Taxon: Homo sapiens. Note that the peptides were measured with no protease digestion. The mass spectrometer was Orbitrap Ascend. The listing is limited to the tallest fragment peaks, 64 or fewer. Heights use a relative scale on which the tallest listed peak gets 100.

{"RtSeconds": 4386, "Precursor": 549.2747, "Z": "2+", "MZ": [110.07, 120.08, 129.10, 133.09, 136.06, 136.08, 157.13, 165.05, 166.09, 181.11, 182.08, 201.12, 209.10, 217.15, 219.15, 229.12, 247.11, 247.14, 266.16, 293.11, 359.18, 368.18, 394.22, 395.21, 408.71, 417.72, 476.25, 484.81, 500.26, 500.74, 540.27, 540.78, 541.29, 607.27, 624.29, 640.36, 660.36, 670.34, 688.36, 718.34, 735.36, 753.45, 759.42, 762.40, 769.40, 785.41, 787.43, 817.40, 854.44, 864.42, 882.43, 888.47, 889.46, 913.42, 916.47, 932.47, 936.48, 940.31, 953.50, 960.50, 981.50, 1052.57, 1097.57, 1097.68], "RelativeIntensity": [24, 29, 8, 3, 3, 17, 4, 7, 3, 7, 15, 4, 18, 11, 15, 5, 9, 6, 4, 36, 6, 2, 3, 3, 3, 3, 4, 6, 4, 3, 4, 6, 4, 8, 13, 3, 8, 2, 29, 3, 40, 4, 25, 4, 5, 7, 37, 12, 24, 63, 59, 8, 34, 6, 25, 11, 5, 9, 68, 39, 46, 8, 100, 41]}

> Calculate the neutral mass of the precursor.
Using (m/z − 1.00728) × 2, the mass is 1096.535 Da.

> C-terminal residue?
Tyrosine, symbol Y.

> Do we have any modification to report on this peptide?
No reportable modification.

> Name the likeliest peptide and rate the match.
HKGFAFVEY, probability 99%

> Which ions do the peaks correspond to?
787.43 b7; 293.11 y2-H2O; 120.08 imm F; 688.36 b6; 916.47 b8; 110.07 imm H; 136.08 imm Y; 182.08 y1; 660.36 a6; 888.47 a8; 266.16 b2; 541.29 b5; 540.27 prec-H2O 2+; 394.22 b7 2+; 670.34 b6-H2O
Looks chimeric with: HAGVRTYFF, 2+, precursor 549.28. Ions: 166.09 y1; 209.10 b2; 785.41 b7; 889.46 y7; 932.47 b8; 960.50 y8